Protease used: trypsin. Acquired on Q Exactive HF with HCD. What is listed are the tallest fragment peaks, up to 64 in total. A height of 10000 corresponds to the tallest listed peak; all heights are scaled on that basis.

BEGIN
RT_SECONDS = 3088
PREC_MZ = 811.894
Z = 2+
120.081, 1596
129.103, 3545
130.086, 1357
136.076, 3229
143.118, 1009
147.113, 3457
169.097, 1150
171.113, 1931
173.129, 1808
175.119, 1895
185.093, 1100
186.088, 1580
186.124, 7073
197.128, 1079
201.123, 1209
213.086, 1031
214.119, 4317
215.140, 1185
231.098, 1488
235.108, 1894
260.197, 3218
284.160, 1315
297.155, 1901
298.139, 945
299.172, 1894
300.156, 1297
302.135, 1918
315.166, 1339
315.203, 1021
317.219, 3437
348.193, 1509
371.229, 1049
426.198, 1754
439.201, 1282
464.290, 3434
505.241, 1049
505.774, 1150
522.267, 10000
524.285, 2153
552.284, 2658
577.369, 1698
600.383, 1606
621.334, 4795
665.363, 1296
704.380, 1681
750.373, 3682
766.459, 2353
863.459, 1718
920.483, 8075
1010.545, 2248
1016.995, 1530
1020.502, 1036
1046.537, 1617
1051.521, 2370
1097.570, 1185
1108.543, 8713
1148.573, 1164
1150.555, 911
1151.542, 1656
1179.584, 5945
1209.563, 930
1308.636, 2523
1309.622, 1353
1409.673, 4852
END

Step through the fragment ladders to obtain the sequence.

The precursor ion (m/z 811.894, charge 2+) has a neutral mass of 1621.773 Da.

y series from the C-terminal end, starting value H2O + H+ (19.018):
y1 175.119: +156.101 = R
y 522.267: +347.148 = a gap (residues unknown)
y 621.334: +99.067 = V
y 750.373: +129.039 = E
y 863.459: +113.086 = L/I
y 920.483: +57.024 = G
y 1051.521: +131.038 = M
y 1108.543: +57.022 = G
y 1179.584: +71.041 = A
y 1308.636: +129.052 = E
y 1409.673: +101.037 = T
From the last y ion to the intact peptide (MH+): 213.11 = a mass that would fit G + R, or N + V

b-ion series, N-terminus onward, starting at 1.007 (a proton):
b2 214.119: +213.112 = a mass that would fit G + R, or N + V
b3 315.166: +101.047 = T

Putting the steps together: {213.112}TEAGMGLEV{347.148}R. This is not a full sequence. Each L may be isoleucine.

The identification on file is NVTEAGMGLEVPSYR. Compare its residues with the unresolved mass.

The gap of 213.112 is NV, calculated 213.111.
The gap of 347.148 is PSY, calculated 347.148.
Peptide mass: 1621.777 Da (calculated).

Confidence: 0.99
Annotation:
ion	m/z
y1	175.119
y4	522.267
y5	621.334
y6	750.373
y7	863.459
y8	920.483
y9	1051.521
y10	1108.543
y11	1179.584
y12	1308.636
y13	1409.673
b2	214.119
b3	315.166
y4-NH3	505.241
b3-H2O	297.155
b3-NH3	298.139
b4-H2O	426.198
a2	186.124
int. GL-CO	143.118
int. GL	171.113
int. VT-CO	173.129
int. PS	185.093
int. VP	197.128
int. VT	201.123
int. TE-H2O	213.086
int. TE	231.098
int. VPS	284.160
int. GLE	300.156
int. TEA	302.135
imm(Y)	136.076